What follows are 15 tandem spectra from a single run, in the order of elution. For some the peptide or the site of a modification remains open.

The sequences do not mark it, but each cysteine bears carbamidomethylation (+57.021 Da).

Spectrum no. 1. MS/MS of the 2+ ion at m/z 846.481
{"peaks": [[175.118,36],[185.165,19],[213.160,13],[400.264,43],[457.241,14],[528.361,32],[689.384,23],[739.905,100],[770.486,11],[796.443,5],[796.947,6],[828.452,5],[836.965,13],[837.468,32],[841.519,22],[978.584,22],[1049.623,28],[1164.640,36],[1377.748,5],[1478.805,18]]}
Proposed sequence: VLTGGVDAHALEKPKR with an M+1 precursor - 99%
Explained peaks:
y(1) +R 175.12
y(3) +PK 400.26
y(4) +K 528.36
y(6) +LE 770.49
y(7) +A 841.52
y(8) +H 978.58
y(9) +A 1049.62
y(10) +D 1164.64
y(13) +GGV 1377.75
y(13)++ 689.38
y(14) +T 1478.81
y(14)++ 739.91
y(15)++ +L 796.44
b(2) +VL 213.16
a(2) 185.17
prec-H2O++ 836.97
prec-NH3++ 837.47
y(15)++ isotope 796.95

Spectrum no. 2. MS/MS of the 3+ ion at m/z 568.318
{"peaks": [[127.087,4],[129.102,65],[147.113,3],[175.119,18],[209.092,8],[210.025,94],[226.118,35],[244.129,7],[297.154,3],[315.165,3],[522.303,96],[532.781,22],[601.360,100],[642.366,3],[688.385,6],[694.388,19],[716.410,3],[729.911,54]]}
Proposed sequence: DKAADPIIVHPDVRR with an M+1 precursor - 90%
Explained peaks:
y(1) +R 175.12
y(5) 642.37
y(10)++ 601.36
y(12)++ +AD 694.39
y(13)++ +A 729.91
b(2) +DK 244.13
b(3) +A 315.17
b(2)-H2O 226.12
b(3)-H2O 297.15

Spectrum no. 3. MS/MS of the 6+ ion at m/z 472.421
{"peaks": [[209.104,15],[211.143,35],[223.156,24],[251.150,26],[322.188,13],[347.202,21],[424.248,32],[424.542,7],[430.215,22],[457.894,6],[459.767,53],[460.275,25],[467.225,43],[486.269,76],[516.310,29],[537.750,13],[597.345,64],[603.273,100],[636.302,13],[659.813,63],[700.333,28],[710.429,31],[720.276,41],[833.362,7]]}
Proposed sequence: HIKAPNNQHCAQVGELLAHIHLATR with an M+1 precursor - 90%
Explained peaks:
y(3) +ATR 347.20
y(5) +HL 597.35
y(6) +I 710.43
y(7)++ +H 424.25
y(8)++ +A 459.77
y(9)++ +L 516.31
b(2) +HI 251.15
b(11)++ 636.30
b(11)+++ 424.54
b(12)++ +Q 700.33
b(12)+++ 467.23
b(6)-H2O++ 322.19
a(2) 223.16
int AH 209.10

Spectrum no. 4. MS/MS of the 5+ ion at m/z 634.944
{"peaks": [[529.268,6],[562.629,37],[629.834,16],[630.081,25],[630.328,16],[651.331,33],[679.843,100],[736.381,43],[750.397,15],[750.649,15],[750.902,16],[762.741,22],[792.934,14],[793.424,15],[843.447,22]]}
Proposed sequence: GIPSSVEYRDGKPVVLLGPFPTREEAQAR with an M+2 precursor - 60%
Explained peaks:
y(9)++ 529.27
y(11)++ +PF 651.33
y(12)++ +G 679.84
y(13)++ +L 736.38
b(15)++ 792.93

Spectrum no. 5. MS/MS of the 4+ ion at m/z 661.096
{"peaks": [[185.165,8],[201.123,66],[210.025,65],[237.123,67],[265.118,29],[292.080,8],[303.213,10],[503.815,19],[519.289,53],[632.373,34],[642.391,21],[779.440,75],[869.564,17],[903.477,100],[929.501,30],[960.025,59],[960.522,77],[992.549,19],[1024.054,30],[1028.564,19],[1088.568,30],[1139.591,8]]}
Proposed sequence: VTYTEQLSDDRINLGGVFISEKR with an M+1 precursor - 85%
Explained peaks:
y(2) +KR 303.21
y(4) +SE 519.29
y(5) +I 632.37
y(6) +F 779.44
y(9) +GGV 992.55
y(16)++ 903.48
y(17)++ +L 960.03
y(18)++ +Q 1024.05
y(19)++ +E 1088.57
b(2) +VT 201.12
int TY-CO 237.12
int TY 265.12
y(17)++ isotope 960.52

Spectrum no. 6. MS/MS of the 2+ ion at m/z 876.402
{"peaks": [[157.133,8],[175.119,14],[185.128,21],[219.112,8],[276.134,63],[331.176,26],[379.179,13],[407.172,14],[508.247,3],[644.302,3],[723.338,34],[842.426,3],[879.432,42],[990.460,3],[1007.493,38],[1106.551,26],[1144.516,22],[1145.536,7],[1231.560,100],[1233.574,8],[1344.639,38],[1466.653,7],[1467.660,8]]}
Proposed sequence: FAGMISSDENTYFLR with an M+1 precursor - 90%
Explained peaks:
y(1) +R 175.12
y(9) 1144.52
y(10) +S 1231.56
y(11) +I 1344.64
b(2) +FA 219.11
b(3) +G 276.13
b(4) +M 407.17
a(4) 379.18

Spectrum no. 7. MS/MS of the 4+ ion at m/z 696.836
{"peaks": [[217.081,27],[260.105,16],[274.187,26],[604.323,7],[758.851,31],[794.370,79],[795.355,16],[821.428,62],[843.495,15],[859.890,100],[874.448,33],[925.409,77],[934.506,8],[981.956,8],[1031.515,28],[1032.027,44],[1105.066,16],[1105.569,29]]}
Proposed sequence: AHNLSVAQLMMANECAWRPEAEVR with an M+1 precursor - 85%; else AHQLSVGQLMMANECAWRPEAEVR with an M+1 precursor - 5%
Explained peaks (best match):
y(2) +VR 274.19
y(12)++ 758.85
y(13)++ +A 794.37
y(14)++ +M 859.89
y(15)++ +M 925.41
y(16)++ +L 981.96
b(8) 821.43
b(9) +L 934.51
b(6)-H2O 604.32

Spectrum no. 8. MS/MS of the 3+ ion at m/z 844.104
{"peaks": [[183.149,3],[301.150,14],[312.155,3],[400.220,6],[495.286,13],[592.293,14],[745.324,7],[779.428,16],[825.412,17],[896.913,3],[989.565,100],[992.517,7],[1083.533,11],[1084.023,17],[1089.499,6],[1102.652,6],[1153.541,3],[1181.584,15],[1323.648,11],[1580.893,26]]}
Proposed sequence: SVNVCNAPSPAATSAIPIGAYIVEK with an M+1 precursor - 90%
Explained peaks:
y(7) 779.43
y(9) +PI 989.57
y(9)++ 495.29
y(10) +I 1102.65
b(3) +SVN 301.15
b(4) +V 400.22
b(7) +CNA 745.32

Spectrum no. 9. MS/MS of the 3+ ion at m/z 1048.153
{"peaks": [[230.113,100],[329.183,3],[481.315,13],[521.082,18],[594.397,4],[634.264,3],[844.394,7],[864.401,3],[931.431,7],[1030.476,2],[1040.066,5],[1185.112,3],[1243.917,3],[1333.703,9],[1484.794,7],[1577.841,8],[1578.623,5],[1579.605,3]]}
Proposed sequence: YGAEGEGLSLYCYDPDGN(+0.98)QVELKGPVVPGG with an M+1 precursor - 25%; else YGAEGEGLSLYCYDPDGNQVELKGPVVPGG with an M+2 precursor - 25%; else YGAEGEGLSLYCYDPDGNQ(+0.98)VELKGPVVPGG with an M+1 precursor - 5%
Explained peaks (best match):
y(3) +PGG 230.11
y(4) +V 329.18
b(14) 1578.62
y(14)-H2O 1333.70

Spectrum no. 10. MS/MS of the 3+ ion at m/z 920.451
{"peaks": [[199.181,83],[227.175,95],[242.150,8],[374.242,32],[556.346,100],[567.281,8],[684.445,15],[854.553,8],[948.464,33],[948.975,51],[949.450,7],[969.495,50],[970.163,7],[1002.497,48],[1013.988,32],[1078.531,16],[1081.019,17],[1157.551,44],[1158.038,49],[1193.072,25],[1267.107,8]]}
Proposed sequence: LLFAGTEMGADFDMNQYGLKPVNVK with an M+1 precursor - 85%
Explained peaks:
y(5) 556.35
y(6) +K 684.45
y(8) +GL 854.55
y(17)++ 948.46
y(18)++ +M 1013.99
y(19)++ +E 1078.53
y(21)++ +GT 1157.55
y(22)++ +A 1193.07
b(2) +LL 227.18
b(3) +F 374.24
a(2) 199.18

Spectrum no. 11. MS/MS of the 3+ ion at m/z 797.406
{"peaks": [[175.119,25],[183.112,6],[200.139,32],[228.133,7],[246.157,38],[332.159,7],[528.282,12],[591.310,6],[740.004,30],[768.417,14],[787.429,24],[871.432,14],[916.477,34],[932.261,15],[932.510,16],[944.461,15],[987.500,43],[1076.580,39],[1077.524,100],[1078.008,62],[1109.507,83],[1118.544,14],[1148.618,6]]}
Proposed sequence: VGDRVCALLASGAMAEEVVVDAR with an M+2 precursor - 90%
Explained peaks:
y(1) +R 175.12
y(2) +A 246.16
y(7) 787.43
y(8) +E 916.48
y(9) +A 987.50
y(10) +M 1118.54
b(8) 871.43
b(10)++ +LA 528.28
b(12)-H2O++ 591.31

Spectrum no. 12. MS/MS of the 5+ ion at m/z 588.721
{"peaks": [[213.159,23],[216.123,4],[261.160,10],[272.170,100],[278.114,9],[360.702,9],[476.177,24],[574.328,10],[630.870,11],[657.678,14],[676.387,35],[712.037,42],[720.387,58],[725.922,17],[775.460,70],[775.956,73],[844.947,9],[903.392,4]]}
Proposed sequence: LAESHKPLVATLLAEDAALSSTPEAYLK with an M+1 precursor - 45%; else LAESHKPLVATVLAEDAALTSTPEAYLK with an M+1 precursor - 10%
Explained peaks (best match):
y(6) 720.39
y(6)++ 360.70
b(11)++ 574.33
b(12)++ +L 630.87

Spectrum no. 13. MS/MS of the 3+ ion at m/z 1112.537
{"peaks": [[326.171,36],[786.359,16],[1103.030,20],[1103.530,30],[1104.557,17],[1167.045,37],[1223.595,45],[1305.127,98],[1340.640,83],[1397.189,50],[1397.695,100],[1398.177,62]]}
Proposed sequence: DTPEVLAYLQAENAYQEACLADQAPLRER with an M+1 precursor - 60%
Explained peaks:
y(19)++ 1103.03
y(20)++ +Q 1167.05
y(21)++ +L 1223.60
y(22)++ +Y 1305.13
y(23)++ +A 1340.64
y(24)++ +L 1397.19
int PEV 326.17
y(19)++ isotope 1103.53
y(24)++ isotope 1397.70

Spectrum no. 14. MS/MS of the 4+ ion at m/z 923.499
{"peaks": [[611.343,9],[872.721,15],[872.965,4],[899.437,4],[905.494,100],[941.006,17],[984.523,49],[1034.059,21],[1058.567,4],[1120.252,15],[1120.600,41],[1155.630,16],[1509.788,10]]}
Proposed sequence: LAPLSEPLQSGSTVEIVSAPGARPNPAWLNFVVSGK with an M+2 precursor - 60%
Explained peaks:
y(10) 1120.60
y(17)++ 905.49
y(18)++ +A 941.01
y(19)++ +S 984.52
y(20)++ +V 1034.06
b(6) 611.34
b(15) 1509.79

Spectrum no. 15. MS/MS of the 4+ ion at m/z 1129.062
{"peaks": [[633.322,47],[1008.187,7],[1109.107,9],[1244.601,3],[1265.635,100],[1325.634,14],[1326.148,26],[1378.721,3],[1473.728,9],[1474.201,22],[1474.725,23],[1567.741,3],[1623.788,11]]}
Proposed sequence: SLGELLFCDQAFIRHPLEVCTYPQAWLPSEAAHAALWGR with an M+3 precursor - 50%
Explained peaks:
y(12) 1265.64
y(12)++ 633.32
y(13) +L 1378.72
b(22)++ 1325.63

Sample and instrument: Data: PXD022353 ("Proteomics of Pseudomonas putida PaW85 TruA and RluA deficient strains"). The sample analysed here came from Pseudomonas putida KT2440. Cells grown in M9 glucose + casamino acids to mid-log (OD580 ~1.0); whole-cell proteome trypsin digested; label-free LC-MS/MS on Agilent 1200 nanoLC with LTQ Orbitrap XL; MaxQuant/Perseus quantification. Recorded for this sample: strain: PaW85 (KT2440 isogenic); material: whole cells; genotype: truA deletion; medium: M9 glucose + casamino acids; time: mid-log phase. The protease here was trypsin. The data come from LTQ Orbitrap XL.